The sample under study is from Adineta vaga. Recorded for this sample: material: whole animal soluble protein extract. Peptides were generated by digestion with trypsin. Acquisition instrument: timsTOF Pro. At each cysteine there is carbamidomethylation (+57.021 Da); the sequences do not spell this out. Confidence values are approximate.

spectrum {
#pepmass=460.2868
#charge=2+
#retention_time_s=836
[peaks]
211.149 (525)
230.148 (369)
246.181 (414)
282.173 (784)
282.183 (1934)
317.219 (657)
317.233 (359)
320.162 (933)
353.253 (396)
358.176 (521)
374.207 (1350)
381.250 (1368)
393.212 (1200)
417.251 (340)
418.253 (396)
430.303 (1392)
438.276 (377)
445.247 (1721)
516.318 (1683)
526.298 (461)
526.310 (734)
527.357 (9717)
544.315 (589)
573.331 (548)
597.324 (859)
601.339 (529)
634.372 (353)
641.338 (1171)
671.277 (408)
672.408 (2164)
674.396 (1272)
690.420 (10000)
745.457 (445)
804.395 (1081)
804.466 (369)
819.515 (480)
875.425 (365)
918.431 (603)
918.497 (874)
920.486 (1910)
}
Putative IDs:
  TKYPLAVK | confident, 99%
PTMs: none; Elemental formula: C44H74N10O11; Calculated monoisotopic mass: 918.5539 Da; Mass error: +5.6 ppm; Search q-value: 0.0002; Observed mass: 918.559 Da
Explained peaks:
246.181,y2
317.219,y3
430.303,y4
527.357,y5
690.420,y6
230.148,b2
393.212,b3
674.396,b6
282.183,internal PLA
374.207,internal YPL
381.250,internal PLAV
445.247,internal YPLA